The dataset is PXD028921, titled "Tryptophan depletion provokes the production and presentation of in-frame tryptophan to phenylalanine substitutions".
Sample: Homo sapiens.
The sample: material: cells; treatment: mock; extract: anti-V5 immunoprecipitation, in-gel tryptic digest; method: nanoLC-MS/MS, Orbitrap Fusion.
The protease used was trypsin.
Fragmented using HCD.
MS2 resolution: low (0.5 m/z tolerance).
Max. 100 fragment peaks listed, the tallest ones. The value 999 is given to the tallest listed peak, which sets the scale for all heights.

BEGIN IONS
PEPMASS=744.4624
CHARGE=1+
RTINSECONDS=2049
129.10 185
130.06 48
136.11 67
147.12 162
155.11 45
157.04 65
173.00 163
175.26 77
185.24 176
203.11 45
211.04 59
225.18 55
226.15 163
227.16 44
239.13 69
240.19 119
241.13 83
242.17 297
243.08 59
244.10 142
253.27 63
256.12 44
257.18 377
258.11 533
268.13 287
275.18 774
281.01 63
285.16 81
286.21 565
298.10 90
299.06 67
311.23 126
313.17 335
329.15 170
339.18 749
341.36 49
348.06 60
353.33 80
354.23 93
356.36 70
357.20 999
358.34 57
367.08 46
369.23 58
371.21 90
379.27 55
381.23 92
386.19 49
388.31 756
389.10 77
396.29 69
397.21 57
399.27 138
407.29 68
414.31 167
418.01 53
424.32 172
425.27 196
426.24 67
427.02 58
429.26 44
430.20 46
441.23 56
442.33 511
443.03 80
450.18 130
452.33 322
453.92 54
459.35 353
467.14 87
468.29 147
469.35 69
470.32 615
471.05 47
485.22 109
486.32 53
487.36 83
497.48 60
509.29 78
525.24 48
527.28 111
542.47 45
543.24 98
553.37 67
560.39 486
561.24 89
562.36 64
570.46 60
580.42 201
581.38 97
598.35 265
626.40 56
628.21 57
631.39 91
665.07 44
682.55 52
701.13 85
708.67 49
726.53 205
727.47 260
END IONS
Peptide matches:
1. LATALQK (confidence 0.99)
Monoisotopic mass: 743.4541 Da; Intensity explained: 57%; Bonds covered: 6 of 6; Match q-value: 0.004; Precursor neutral mass: 743.455 Da; Order taken from the database: none
Matched peaks: 129.10: y1-H2O, 147.12: y1, 185.24: b2, 257.18: y2-H2O, 258.11: y2-NH3, 275.18: y2, 286.21: b3, 339.18: b4-H2O, 357.20: b4, 358.34: b4 iso1, 388.31: y3, 442.33: a5, 452.33: b5-H2O, 459.35: y4, 470.32: b5, 560.39: y5, 561.24: y5 iso1, 580.42: b6-H2O, 581.38: b6-H2O iso1, 598.35: b6, 631.39: y6, 726.53: precursor-H2O, 727.47: precursor-NH3